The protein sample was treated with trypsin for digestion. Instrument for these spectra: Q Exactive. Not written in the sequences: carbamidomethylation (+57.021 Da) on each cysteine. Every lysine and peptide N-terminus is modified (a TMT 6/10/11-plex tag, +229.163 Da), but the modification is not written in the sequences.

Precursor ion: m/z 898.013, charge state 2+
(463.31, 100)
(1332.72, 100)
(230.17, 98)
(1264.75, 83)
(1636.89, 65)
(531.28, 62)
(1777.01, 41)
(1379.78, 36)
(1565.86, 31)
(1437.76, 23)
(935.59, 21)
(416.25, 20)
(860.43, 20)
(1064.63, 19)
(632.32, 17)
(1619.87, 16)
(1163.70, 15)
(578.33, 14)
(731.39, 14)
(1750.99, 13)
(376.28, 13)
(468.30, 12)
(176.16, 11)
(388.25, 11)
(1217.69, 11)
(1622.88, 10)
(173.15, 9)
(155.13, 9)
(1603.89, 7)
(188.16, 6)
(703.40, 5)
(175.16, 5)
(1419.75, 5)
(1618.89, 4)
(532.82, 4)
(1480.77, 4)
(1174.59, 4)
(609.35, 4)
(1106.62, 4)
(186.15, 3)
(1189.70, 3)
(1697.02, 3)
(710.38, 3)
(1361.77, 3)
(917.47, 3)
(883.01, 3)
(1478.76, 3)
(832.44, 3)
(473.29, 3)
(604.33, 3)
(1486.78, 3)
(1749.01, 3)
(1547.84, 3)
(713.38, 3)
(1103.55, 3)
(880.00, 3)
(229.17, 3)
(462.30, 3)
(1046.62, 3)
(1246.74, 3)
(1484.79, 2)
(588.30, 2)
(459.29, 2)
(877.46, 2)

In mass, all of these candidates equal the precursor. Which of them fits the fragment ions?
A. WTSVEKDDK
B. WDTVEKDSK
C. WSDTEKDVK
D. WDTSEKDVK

B, i.e. WDTVEKDSK. Series b and y, matched ions: 9 for A, 20 for B, 5 for C and 9 for D.

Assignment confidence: confident
Interpreted peaks: y1 376.28, y2 463.31, y3 578.33, y4 935.59, y4^2 468.30, y5 1064.63, y5^2 532.82, y6 1163.70, y7 1264.75, y8 1379.78, b1 416.25, b2 531.28, b3 632.32, b4 731.39, b5 860.43, b6 1217.69, b6^2 609.35, b7 1332.72, b8 1419.75, b8^2 710.38, y4-H2O^2 459.29, y5-H2O 1046.62, y7-H2O 1246.74, y8-H2O 1361.77, b4-H2O 713.38, a1 388.25, a3 604.33, a4 703.40, a5 832.44, a6 1189.70, int KD 473.29, intact tag 230.17